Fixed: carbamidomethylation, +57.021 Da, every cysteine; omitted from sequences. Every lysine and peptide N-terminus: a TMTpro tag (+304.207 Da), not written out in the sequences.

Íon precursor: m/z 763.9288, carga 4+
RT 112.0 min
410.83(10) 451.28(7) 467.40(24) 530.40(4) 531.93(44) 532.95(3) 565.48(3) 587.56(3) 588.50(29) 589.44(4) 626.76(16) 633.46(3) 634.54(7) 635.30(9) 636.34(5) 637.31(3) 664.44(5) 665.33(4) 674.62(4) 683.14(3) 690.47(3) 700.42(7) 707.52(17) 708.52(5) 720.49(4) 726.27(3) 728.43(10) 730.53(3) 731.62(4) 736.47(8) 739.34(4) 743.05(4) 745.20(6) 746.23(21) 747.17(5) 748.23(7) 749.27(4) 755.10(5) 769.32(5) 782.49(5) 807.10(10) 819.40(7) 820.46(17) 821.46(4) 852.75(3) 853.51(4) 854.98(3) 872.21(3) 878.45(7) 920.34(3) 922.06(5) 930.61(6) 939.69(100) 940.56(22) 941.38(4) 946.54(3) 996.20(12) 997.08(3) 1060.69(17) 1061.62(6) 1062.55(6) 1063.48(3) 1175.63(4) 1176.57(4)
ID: ALFALLEIPKGDDELAIDVMDR (secure)
Monoisotopic mass: 3051.6812 Da
Precursor mass error: +1.6 ppm
Cleavages seen: 8 of 21
Protein: Protein furry homolog-like (FRYL, O94915)
Protein's organism: Homo sapiens
Measured neutral mass: 3051.686 Da
Stretches of unproven order: A1-A4, P9-L15, D18-R22
Marked peaks:
410.83(10) [none] 451.28(7) [none] 467.40(24) [none] 530.40(4) [none] 531.93(44) [none] 532.95(3) [none] 565.48(3) [none] 587.56(3) [none] 588.50(29) [none] 589.44(4) [none] 626.76(16) [y14+++] 633.46(3) [none] 634.54(7) [none] 635.30(9) [y5+] 636.34(5) [none] 637.31(3) [none] 664.44(5) [none] 665.33(4) [none] 674.62(4) [none] 683.14(3) [none] 690.47(3) [none] 700.42(7) [none] 707.52(17) [b4+] 708.52(5) [b4+ isotope] 720.49(4) [none] 726.27(3) [none] 728.43(10) [none] 730.53(3) [none] 731.62(4) [none] 736.47(8) [none] 739.34(4) [none] 743.05(4) [none] 745.20(6) [none] 746.23(21) [none] 747.17(5) [none] 748.23(7) [y6+] 749.27(4) [y6+ isotope] 755.10(5) [none] 769.32(5) [none] 782.49(5) [none] 807.10(10) [none] 819.40(7) [y7+] 820.46(17) [b5+] 821.46(4) [b5+ isotope] 852.75(3) [none] 853.51(4) [none] 854.98(3) [none] 872.21(3) [none] 878.45(7) [none] 920.34(3) [none] 922.06(5) [none] 930.61(6) [none] 939.69(100) [y14++] 940.56(22) [none] 941.38(4) [none] 946.54(3) [none] 996.20(12) [y15++] 997.08(3) [none] 1060.69(17) [y16++] 1061.62(6) [none] 1062.55(6) [none] 1063.48(3) [none] 1175.63(4) [b8+] 1176.57(4) [none]

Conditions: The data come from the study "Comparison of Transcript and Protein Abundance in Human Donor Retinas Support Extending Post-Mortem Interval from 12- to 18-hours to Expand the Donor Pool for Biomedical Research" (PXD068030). The sample analysed here came from Homo sapiens. Sample conditions: material: retina (macular punch inferior to fovea); mixed in multiplex: post-mortem interval 12 h and 18 h, 7 donors; fraction: high pH fraction 34% acetonitrile. Protease used: trypsin. Note that the data were acquired on Orbitrap Eclipse with CID fragmentation. Fragment tolerance: 0.5 m/z.